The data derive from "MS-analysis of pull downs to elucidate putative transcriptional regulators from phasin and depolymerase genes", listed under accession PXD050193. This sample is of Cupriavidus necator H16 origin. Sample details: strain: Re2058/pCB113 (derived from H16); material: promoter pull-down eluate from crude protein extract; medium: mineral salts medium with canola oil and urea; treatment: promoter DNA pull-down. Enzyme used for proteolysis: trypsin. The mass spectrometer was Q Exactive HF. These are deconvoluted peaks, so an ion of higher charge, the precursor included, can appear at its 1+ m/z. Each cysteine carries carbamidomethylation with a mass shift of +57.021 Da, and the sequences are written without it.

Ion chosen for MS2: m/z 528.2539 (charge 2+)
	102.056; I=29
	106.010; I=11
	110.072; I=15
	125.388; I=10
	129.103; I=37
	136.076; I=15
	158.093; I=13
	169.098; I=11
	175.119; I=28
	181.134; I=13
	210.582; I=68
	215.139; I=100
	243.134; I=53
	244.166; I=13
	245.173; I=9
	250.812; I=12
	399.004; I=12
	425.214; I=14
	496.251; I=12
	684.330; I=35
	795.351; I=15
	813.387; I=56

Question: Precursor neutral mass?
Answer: (m/z − 1.00728) × 2 = 1054.493 Da.

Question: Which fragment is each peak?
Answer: 175.119: y1, 425.214: y3, 496.251: y4, 684.330: y6, 243.134: b2, 158.093: y1-NH3, 215.139: a2, 102.056: imm. E, 136.076: imm. Y

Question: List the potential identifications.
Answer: LEESTASYR
Certainty: 99%